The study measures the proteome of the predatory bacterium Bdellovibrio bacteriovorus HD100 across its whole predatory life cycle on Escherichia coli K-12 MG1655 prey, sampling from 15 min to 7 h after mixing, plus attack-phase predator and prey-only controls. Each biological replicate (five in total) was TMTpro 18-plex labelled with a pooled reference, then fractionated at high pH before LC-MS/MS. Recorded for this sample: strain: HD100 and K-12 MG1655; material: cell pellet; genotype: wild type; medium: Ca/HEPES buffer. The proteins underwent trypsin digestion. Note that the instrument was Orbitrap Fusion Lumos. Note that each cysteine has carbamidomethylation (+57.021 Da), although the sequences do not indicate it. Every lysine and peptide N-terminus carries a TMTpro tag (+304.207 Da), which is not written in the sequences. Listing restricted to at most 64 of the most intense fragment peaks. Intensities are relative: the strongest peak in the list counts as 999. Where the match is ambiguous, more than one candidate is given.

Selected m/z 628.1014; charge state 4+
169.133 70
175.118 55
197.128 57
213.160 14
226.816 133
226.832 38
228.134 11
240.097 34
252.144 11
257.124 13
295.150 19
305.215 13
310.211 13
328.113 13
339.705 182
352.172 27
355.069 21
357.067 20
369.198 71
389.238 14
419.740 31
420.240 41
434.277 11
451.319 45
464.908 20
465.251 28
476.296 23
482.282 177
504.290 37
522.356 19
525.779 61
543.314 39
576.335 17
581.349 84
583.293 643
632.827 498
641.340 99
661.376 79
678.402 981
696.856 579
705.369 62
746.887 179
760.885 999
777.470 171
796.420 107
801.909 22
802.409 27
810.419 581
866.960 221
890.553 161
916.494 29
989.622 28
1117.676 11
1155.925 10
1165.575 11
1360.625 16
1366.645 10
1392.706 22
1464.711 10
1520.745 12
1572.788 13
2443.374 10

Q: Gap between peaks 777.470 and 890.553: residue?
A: A residue mass of 113.084, that of leucine or isoleucine (L/I), matches the observed gap of 113.083.

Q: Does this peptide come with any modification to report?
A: None.

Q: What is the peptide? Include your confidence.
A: {"DYVRPDDVQQVLVPVLGHR": 0.99}

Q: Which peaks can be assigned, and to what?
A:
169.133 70 int VP-CO
175.118 55 y1
197.128 57 int VP
213.160 14 int VL
226.816 133 n/a
226.832 38 n/a
228.134 11 int VQ
240.097 34 n/a
252.144 11 n/a
257.124 13 int QQ
295.150 19 y2-NH3
305.215 13 intact tag
310.211 13 int LVP
328.113 13 int PDD
339.705 182 y6^2
352.172 27 y3-NH3
355.069 21 n/a
357.067 20 n/a
369.198 71 y3
389.238 14 y7^2
419.740 31 b4^2
420.240 41 b1
434.277 11 n/a
451.319 45 n/a
464.908 20 n/a
465.251 28 y4-NH3
476.296 23 n/a
482.282 177 y4
504.290 37 int PVLGH
522.356 19 n/a
525.779 61 b6^2
543.314 39 n/a
576.335 17 n/a
581.349 84 y5
583.293 643 b7^2
632.827 498 b8^2
641.340 99 n/a
661.376 79 y6-NH3
678.402 981 y6
696.856 579 b9^2
705.369 62 n/a
746.887 179 n/a
760.885 999 b10^2
777.470 171 y7
796.420 107 n/a
801.909 22 b11-NH3^2
802.409 27 b11-NH3^2 iso1
810.419 581 b11^2
866.960 221 b12^2
890.553 161 y8
916.494 29 b13^2
989.622 28 y9
1117.676 11 y10
1155.925 10 n/a
1165.575 11 b7
1360.625 16 n/a
1366.645 10 n/a
1392.706 22 b9
1464.711 10 n/a
1520.745 12 n/a
1572.788 13 n/a
2443.374 10 n/a

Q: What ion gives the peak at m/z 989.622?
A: At m/z 989.622: y9, corresponding to the last 9 residues (VLVPVLGHR), charge 1+.

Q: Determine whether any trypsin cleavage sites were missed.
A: None were missed.

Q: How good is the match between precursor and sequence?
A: That is an error of -0.3 ppm, since the calculated m/z is 628.1016.

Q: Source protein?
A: Methanol dehydrogenase regulatory protein (moxR, Q6MGN9), residues 285 to 303.